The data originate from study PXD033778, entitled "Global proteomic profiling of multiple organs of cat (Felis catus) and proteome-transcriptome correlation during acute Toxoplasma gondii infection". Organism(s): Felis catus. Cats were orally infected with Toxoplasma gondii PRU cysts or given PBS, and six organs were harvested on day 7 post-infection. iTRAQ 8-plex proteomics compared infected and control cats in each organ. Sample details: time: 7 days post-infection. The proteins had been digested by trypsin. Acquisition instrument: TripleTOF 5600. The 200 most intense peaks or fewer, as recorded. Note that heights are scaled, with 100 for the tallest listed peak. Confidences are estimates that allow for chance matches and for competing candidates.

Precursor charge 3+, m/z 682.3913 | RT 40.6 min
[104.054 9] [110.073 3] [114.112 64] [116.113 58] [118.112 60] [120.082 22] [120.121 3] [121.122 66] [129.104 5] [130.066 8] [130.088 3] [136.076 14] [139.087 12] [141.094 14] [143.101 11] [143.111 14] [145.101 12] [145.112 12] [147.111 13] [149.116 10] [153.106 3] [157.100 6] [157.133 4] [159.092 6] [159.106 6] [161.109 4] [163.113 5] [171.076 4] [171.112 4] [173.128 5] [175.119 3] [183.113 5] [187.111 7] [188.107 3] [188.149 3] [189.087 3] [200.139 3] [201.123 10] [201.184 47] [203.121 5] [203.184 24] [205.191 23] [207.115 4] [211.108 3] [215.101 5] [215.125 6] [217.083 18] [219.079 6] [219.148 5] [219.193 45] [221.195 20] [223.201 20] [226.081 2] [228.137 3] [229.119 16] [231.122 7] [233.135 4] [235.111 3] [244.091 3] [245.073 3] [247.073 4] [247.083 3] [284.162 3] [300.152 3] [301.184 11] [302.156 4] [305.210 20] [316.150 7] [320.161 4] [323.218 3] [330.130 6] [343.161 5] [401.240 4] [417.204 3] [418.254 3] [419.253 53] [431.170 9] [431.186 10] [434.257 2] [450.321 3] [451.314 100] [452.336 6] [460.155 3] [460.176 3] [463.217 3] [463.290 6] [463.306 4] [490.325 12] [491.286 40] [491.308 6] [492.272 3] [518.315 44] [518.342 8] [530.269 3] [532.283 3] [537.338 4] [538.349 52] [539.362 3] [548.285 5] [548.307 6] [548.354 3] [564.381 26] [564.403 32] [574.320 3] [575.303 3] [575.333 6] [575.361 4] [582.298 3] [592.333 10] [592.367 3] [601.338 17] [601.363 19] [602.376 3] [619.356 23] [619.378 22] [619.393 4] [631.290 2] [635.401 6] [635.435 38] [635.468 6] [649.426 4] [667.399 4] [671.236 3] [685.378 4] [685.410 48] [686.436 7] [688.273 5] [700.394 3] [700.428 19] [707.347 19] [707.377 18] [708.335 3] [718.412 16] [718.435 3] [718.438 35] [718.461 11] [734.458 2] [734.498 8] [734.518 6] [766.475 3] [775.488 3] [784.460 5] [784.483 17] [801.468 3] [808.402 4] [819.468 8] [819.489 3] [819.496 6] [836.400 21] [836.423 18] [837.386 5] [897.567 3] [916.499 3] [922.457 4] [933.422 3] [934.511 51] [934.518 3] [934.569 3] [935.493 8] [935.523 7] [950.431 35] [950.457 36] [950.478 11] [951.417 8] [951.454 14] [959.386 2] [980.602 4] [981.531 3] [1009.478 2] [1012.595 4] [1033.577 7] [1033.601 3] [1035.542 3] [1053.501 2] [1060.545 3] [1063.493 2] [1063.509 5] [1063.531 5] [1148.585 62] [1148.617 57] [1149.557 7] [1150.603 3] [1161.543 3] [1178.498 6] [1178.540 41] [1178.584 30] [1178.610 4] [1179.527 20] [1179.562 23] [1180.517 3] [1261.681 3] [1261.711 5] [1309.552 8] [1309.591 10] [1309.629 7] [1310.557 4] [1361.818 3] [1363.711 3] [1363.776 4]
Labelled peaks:
451.314: y1 +K(+304.21)
538.349: y2 +S
685.410: y3 +F
784.483: y4 +V
897.567: y5 +I
1012.595: y6 +D
419.253: b1 +(+304.21)-N
518.315: b2 +V
619.378: b3 +T
718.438: b4 +V
819.496: b5 +T
934.511: b6 +D
1033.577: b7 +V
1148.617: b8 +D
1261.711: b9 +I
667.399: y3-H2O
766.475: y4-H2O
601.363: b3-H2O
700.428: b4-H2O
801.468: b5-H2O
916.499: b6-H2O
490.325: a2
316.150: int(VTD)
330.130: int(DVD)
401.240: int(VTVT)
305.210: intact tag
114.112: reporter ion
116.113: reporter ion
118.112: reporter ion
120.121: reporter ion
121.122: reporter ion
Proposed peptide: (+304.21)-NVTVTDVDIVFSK(+304.21) (99%)
Share of listed intensity explained: 37%
Backbone bonds with an ion: 12 of 12
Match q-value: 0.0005
Measured neutral mass: 2044.152 Da
Order taken from the database: none